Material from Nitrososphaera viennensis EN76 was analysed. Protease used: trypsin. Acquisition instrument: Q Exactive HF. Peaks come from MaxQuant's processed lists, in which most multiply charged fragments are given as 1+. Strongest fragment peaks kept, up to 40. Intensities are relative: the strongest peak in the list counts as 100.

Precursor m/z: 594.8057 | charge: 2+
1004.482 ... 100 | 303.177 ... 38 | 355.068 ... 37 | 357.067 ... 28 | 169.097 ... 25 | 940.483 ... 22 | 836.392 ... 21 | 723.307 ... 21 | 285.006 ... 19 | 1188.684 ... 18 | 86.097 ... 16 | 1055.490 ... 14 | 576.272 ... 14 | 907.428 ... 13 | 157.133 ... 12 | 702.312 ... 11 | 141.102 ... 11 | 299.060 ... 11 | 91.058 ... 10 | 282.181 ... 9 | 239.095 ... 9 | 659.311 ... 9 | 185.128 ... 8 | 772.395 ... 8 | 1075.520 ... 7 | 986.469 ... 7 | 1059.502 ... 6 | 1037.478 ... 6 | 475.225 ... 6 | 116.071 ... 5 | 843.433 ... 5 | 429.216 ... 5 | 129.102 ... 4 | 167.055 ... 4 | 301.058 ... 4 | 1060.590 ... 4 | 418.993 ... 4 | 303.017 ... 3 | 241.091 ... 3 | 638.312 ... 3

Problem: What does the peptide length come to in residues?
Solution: Its length is 11 residues.

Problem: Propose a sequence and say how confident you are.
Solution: IAPAIM[+15.9949]TGDQR
Confidence in the match: near certain

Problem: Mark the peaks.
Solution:
ion	m/z
immonium L/I	86.097
int. AP-CO	141.102
a2	157.133
int. AP	169.097
b2	185.128
b3	282.181
y2	303.177
int. PAIM[+15.9949]	429.216
y4	475.225
y5	576.272
y6-CH4SO	659.311
y6	723.307
y7-CH4SO	772.395
y7	836.392
y8-CH4SO	843.433
y8	907.428
y9-CH4SO	940.483
y9-H2O	986.469
y9	1004.482
y10	1075.520

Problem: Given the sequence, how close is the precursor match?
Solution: 0.0 ppm, based on a calculated m/z of 594.8057.

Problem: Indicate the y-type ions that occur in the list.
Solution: y2, y4, y5, y6, y7, y8, y9 and y10.

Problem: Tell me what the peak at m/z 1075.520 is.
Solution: The peak at m/z 1075.520 comes from y10, that is, the last 10 residues (APAIMTGDQR), charge 1+.